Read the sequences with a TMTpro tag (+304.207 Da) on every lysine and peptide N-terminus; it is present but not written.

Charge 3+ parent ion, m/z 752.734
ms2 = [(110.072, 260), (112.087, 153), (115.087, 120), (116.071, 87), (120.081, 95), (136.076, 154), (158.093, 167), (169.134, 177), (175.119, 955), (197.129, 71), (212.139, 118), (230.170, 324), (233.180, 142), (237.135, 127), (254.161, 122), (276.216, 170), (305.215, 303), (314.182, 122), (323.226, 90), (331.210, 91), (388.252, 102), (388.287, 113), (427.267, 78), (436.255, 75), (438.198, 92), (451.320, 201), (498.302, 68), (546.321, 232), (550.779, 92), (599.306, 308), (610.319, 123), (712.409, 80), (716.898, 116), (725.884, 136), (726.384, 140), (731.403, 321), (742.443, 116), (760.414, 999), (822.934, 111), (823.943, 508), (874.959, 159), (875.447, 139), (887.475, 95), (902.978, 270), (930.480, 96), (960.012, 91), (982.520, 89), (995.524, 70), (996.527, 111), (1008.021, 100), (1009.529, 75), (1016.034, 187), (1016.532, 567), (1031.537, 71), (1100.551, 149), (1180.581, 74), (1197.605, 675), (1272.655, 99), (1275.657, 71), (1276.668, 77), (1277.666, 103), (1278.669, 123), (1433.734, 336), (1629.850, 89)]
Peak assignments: {"112.087": "imm(R-NH3)", "158.093": "y1-NH3", "169.134": "int(PV-CO)", "175.119": "y1", "197.129": "int(PV)", "254.161": "int(PR)", "305.215": "whole tag", "314.182": "y3-NH3", "331.210": "y3", "427.267": "y4-NH3", "438.198": "int(PPQD)", "546.321": "b3-CH4SO", "550.779": "y10 2+", "599.306": "y11 2+", "610.319": "b3", "725.884": "y13 2+", "726.384": "y13 2+ 13C", "731.403": "p-CH4SO 3+", "742.443": "b5-CH4SO", "760.414": "y7", "823.943": "y15 2+", "875.447": "y8", "902.978": "y17 2+", "1100.551": "y10", "1180.581": "y11-NH3", "1197.605": "y11", "1433.734": "y13-NH3", "1629.850": "y15-NH3"}
Peptide: M(ox)GTPVPRPPQDMGQIGVR, probability 99%
Calculated monoisotopic mass: 2255.1839 Da
Taxon: Homo sapiens
Precursor neutral mass: 2255.180 Da
Stretches of unproven order: G2-T3, P4-V5, P6-R7, P9-Q10, M12-I15, G16-V17

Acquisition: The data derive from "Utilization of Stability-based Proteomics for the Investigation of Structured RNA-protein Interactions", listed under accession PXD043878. The sample under study is from Homo sapiens. Sample details: strain: LNCaP; material: nuclear lysate. Peptides were generated by digestion with trypsin. The fragmentation method was HCD, and the measurements were made on Orbitrap Exploris 480.